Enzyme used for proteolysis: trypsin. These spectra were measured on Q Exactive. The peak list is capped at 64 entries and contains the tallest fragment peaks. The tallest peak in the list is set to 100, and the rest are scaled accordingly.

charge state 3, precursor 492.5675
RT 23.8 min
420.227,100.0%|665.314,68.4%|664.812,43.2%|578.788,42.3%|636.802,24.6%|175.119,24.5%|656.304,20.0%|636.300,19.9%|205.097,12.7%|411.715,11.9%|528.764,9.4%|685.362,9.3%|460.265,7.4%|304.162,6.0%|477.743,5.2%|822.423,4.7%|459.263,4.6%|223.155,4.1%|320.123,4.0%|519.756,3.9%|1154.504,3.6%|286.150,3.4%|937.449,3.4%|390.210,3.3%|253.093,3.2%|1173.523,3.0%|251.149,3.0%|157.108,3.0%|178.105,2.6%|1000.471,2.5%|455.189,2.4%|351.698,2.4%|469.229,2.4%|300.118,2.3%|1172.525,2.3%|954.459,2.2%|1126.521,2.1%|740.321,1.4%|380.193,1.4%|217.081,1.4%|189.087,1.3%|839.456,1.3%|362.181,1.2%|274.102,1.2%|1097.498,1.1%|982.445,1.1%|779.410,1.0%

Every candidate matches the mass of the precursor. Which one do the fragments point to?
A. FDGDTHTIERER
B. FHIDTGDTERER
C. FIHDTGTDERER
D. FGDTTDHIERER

It is D, FGDTTDHIERER. Match counts for b and y ions: 8 for A, 5 for B, 5 for C and 14 for D.

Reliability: 99%
Annotated peaks: 157.11 [y1-H2O], 175.12 [y1], 189.09 [DT-CO internal], 205.10 [b2], 217.08 [DT internal], 223.16 [HI-CO internal], 251.15 [HI internal], 253.09 [DH internal], 274.10 [GDT internal], 286.15 [y2-H2O], 304.16 [y2], 320.12 [b3], 351.70 [y5++], 362.18 [HIE-H2O internal], 380.19 [HIE internal], 411.72 [y6-NH3++], 420.23 [y6++], 455.19 [TTDH internal], 460.27 [y3], 469.23 [y7-NH3++], 477.74 [y7++], 519.76 [y8-NH3++], 578.79 [y9++], 636.30 [y10++], 636.80 [y10++ iso1], 656.30 [y11-NH3++], 664.81 [y11++], 665.31 [y11++ iso1], 685.36 [y5-NH3], 822.42 [y6-NH3], 839.46 [y6], 937.45 [y7-NH3], 954.46 [y7], 1154.50 [b10-H2O], 1172.53 [b10], 1173.52 [b10 iso1]